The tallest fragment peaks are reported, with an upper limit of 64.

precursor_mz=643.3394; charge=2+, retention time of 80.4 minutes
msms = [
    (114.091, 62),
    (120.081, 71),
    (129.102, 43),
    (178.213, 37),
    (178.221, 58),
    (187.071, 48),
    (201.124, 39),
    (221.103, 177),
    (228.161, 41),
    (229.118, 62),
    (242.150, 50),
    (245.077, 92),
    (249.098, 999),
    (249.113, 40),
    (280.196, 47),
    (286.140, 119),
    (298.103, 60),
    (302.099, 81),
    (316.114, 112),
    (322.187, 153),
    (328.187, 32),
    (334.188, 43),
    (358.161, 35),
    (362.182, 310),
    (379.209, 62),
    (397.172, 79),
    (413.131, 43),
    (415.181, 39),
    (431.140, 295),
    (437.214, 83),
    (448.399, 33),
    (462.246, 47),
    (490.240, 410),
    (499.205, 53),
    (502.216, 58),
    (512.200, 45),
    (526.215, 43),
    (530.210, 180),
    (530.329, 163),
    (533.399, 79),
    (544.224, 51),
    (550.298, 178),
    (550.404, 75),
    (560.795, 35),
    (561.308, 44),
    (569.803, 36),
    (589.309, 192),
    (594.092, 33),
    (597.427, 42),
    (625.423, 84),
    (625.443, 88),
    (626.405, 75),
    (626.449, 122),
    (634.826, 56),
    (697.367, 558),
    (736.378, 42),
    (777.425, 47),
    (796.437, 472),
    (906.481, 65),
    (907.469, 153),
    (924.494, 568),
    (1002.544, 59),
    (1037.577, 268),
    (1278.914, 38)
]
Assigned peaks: 120.08 is immonium F; 201.12 is int ID-CO; 221.10 is a2+; 229.12 is int ID; 242.15 is int IQ; 249.10 is b2+; 322.19 is y2+; 334.19 is a3+; 362.18 is b3+; 379.21 is int HIQ; 437.21 is y3+; 462.25 is a4+; 490.24 is b4+; 550.30 is y4+; 560.80 is b9++; 589.31 is b5+; 634.83 is parent-NH3++; 697.37 is y5+; 736.38 is b6+; 796.44 is y6+; 906.48 is y7-H2O+; 907.47 is y7-NH3+; 924.49 is y7+; 1037.58 is y8+
Peptide call: (pyro)-QHIQVFIDRF
How sure: 0.99
PTMs: cyclisation to pyroglutamate on the N-terminus
Precursor error: +2.1 ppm
Explained intensity: 64%
Bonds covered: 8 of 9
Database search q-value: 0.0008
From protein: ATP-binding cassette sub-family F member 3 (ABCF3, Q9NUQ8)
Location: 435-444
Precursor neutral mass: 1284.664 Da
Order taken from the database: Q1-H2

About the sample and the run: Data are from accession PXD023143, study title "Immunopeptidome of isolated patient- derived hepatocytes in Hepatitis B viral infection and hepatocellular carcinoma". Sample organism: Homo sapiens. Conditions of this sample: extract: HLA-I bound peptides (immunoprecipitation). The experiment did not involve protease digestion of the sample. Measured on Orbitrap Fusion Lumos (HCD).